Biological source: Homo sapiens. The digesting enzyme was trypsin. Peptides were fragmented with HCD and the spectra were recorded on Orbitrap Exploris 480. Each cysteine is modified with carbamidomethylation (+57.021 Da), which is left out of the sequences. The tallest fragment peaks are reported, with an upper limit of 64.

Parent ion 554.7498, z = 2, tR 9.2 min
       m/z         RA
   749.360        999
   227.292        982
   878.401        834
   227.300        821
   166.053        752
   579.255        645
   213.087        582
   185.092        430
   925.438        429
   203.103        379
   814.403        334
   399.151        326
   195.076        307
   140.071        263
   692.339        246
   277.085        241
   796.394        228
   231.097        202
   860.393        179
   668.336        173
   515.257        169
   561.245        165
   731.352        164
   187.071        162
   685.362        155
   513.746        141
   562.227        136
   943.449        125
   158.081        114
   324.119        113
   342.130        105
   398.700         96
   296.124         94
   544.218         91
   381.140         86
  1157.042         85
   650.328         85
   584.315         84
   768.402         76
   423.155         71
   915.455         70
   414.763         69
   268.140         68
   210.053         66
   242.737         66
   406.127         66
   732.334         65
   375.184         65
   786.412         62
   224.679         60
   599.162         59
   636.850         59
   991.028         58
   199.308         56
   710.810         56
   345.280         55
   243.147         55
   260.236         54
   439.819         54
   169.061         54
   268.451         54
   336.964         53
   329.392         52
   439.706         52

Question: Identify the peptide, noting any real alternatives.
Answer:
  ETEGLRQEM[Oxidation] (confidence 99%)

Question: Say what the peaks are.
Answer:
166.05  y1+
423.16  y3+
579.26  y4+
692.34  y5+
749.36  y6+
375.18  y6++
878.40  y7+
439.71  y7++
231.10  b2+
814.40  b7+
943.45  b8+
277.09  y2-H2O+
406.13  y3-NH3+
515.26  y4-CH4SO+
561.25  y4-H2O+
562.23  y4-NH3+
685.36  y6-CH4SO+
731.35  y6-H2O+
732.33  y6-NH3+
860.39  y7-H2O+
213.09  b2-H2O+
342.13  b3-H2O+
399.15  b4-H2O+
668.34  b6-H2O+
796.39  b7-H2O+
398.70  b7-H2O++
925.44  b8-H2O+
203.10  a2+
786.41  a7+
915.46  a8+
169.06  internal EG-H2O
187.07  internal EG

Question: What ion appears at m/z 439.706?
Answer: Peak at m/z 439.706, assigned y7++: the last 7 residues (EGLRQEM), charge 2+.

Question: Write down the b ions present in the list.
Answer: b2, b7 and b8.

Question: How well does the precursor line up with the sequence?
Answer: m/z (calc) = 554.7506; error = -1.4 ppm.

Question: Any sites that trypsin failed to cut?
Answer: The sequence shows 1: after R6.